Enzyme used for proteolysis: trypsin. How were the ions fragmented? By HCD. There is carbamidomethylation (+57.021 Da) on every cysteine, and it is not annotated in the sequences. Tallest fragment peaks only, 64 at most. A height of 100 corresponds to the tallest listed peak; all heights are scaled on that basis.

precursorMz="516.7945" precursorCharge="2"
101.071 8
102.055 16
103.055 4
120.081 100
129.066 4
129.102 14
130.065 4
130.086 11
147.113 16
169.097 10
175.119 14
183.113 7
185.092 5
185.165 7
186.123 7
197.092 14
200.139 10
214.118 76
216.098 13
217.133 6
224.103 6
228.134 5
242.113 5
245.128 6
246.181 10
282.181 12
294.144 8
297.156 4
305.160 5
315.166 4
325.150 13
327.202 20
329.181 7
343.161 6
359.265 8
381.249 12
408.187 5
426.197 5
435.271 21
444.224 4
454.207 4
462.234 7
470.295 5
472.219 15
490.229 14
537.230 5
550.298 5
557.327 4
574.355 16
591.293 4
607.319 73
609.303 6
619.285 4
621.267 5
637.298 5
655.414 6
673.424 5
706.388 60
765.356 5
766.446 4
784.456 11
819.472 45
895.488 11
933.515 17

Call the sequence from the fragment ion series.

With a charge of 2+, the precursor at m/z 516.7945 amounts to 1031.574 Da as a neutral molecule.

y-ion series, C-terminus onward, starting at 19.018 (water plus a proton):
y1 175.119: +156.101 = R
y3 435.271: +260.152 = a mass that would fit F + L/I
y4 550.298: +115.027 = D
y5 607.319: +57.021 = G
y6 706.388: +99.069 = V
y7 819.472: +113.084 = L/I
y8 933.515: +114.043 = N
Going from the last y ion to the whole peptide (MH+): 99.07 = V

Here is the b series, read from the N-terminus and starting from a proton (1.007):
b2 214.118: +213.111 = a mass that would fit G + R, or N + V
b3 327.202: +113.084 = L/I

Reading, N- to C-terminus: VNLVGD(260.152 Da)R (unresolved stretches are given as masses). Any L could be I.

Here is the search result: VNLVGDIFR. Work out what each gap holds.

IF accounts for the 260.152 gap (calc. 260.152).
Total: 1031.576 Da calculated, 1031.574 Da from the precursor.

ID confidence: firm
Identified fragments: 175.119 is y(1), 435.271 is y(3), 550.298 is y(4), 607.319 is y(5), 706.388 is y(6), 819.472 is y(7), 933.515 is y(8), 214.118 is b(2), 327.202 is b(3), 305.160 is y(2)-NH3, 197.092 is b(2)-NH3, 186.123 is a(2), 200.139 is internal NL-CO, 228.134 is internal NL, 120.081 is imm(F)